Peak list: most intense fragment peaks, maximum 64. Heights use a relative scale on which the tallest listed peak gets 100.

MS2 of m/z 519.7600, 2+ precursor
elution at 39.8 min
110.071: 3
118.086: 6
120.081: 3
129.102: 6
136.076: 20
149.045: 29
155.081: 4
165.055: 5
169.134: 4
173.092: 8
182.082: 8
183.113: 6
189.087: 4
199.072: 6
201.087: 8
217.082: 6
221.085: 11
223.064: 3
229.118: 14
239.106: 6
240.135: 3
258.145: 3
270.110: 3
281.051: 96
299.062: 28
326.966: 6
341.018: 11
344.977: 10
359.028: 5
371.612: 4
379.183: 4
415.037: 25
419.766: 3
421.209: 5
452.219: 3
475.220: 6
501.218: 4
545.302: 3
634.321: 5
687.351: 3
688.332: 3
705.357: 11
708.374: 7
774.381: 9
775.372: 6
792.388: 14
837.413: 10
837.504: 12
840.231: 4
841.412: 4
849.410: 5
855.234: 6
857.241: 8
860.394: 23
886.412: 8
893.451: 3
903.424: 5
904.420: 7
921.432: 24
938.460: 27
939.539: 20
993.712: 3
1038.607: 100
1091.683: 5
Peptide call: KEYVNASEV - 99%
Mods: none; Chemical formula: C45H71N11O17; Theoretical neutral mass: 1037.5029 Da; Matched intensity: 18%; Protein match: Zinc finger protein 185 (ZNF185, O15231); Observed mass: 1037.505 Da; Order taken from the database: K1-E2, V4-N5
Labelled peaks: 118.086 = y_1 | 258.145 = b_2 | 421.209 = b_3 | 634.321 = b_5 | 705.357 = b_6 | 792.388 = b_7 | 921.432 = b_8 | 229.118 = y_2-H2O | 240.135 = b_2-H2O | 687.351 = b_6-H2O | 688.332 = b_6-NH3 | 774.381 = b_7-H2O | 903.424 = b_8-H2O | 452.219 = b_8-H2O^2 | 136.076 = imm Y

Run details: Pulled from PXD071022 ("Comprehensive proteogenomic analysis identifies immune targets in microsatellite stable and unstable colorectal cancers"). The sample comes from Homo sapiens. Conditions of this sample: material: primary tumor tissue (large intestine); clinical group: mucinous adenocarcinoma; extract: HLA class I peptides (W6/32 immunoprecipitation). Digestion enzyme: none used. Recorded on Orbitrap Ascend.